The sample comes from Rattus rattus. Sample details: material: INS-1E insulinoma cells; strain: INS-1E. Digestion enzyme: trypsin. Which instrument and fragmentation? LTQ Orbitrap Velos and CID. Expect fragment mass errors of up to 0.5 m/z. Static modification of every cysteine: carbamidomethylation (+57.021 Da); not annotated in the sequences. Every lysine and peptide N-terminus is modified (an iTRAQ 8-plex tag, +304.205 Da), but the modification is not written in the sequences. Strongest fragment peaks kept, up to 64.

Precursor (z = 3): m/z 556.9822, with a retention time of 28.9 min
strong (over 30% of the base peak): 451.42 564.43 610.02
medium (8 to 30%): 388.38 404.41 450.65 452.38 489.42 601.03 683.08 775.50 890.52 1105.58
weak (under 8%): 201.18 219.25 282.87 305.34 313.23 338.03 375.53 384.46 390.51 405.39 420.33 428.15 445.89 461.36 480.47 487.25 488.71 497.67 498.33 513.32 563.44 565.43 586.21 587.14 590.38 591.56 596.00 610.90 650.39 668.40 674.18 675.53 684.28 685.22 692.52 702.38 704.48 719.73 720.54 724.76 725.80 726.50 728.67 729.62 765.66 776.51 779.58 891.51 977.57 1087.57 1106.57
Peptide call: VGENADSQIK - confident, 99%
Elemental formula: C57[13C]14H121N19[15N]2O24
Theoretical neutral mass: 1667.9304 Da
Share of listed intensity explained: 71%
Bond coverage: 9 of 9
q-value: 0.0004
Neutral mass: 1667.925 Da
Peak identities:
  451.42 y1
  564.43 y2
  692.52 y3
  779.58 y4
  404.41 b1
  461.36 b2
  590.38 b3
  704.48 b4
  775.50 b5
  388.38 b5 2+
  890.52 b6
  445.89 b6 2+
  977.57 b7
  489.42 b7 2+
  1105.58 b8
  610.02 b9 2+
  1087.57 b8-H2O
  601.03 b9-H2O 2+
  405.39 b1 isotope
  452.38 y1 isotope
  565.43 y2 isotope
  776.51 b5 isotope
  891.51 b6 isotope
  1106.57 b8 isotope